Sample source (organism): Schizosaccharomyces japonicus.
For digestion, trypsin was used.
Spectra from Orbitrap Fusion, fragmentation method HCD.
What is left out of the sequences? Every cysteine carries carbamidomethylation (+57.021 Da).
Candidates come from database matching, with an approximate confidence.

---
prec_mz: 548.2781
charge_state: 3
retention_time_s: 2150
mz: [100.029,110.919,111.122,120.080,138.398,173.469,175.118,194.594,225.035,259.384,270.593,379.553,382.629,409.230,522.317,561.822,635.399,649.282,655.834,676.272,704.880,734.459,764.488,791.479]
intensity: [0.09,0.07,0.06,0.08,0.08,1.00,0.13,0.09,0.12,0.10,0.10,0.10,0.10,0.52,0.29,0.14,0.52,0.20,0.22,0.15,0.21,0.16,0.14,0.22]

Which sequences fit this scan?
QGFPM(+15.99)M(+15.99)QGVLLPHR
Posterior probability: 0.99

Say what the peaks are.
  120.080 imm. F
  175.118 y1
  409.230 y3
  522.317 y4
  635.399 y5
  655.834 y11 2+
  676.272 internal PM(+15.99)M(+15.99)QGV
  734.459 y6
  791.479 y7

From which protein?
40S ribosomal protein S6 (rps6a, B6K590), residues 59 to 72; number of other genes with the same peptide: 1.

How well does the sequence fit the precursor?
Calculation gives m/z 548.2779, hence an error of +0.3 ppm.